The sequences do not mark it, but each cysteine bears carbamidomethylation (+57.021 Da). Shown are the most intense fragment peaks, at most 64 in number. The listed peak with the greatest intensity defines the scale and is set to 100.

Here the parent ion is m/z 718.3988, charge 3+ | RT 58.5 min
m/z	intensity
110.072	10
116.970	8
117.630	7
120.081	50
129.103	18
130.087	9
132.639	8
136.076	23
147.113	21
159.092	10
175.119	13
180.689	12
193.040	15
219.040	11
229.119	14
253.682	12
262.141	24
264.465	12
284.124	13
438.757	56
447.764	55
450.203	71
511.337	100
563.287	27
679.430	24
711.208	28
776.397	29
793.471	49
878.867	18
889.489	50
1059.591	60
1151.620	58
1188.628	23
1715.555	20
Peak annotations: 147.113 -> y1 +K; 262.141 -> y2 +D; 450.203 -> y4 +GM; 563.287 -> y5 +I; 776.397 -> y7 +NV; 889.489 -> y8 +L; 1059.591 -> y10 +GL; 1188.628 -> y11 +E; 511.337 -> b5; 679.430 -> b7 +PA; 793.471 -> b8 +N; 447.764 -> b9++ +T; 1151.620 -> b12 +AEG; 129.103 -> y1-H2O; 130.087 -> y1-NH3; 438.757 -> b9-H2O++
Best match: RGIALPANTAEGLLNVIGMDK
Estimated confidence: near certain
Chemical formula: C93H161N27O29S | Monoisotopic mass: 2152.1674 Da | Matched intensity: 71% | Species: Homo sapiens | Observed mass: 2152.175 Da | Order not shown by the fragments: R1-L5, P6-A7, N15-V16, G18-M19

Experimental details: Source organism: Homo sapiens. Protease for the digest: trypsin. Ion dissociation was performed by HCD.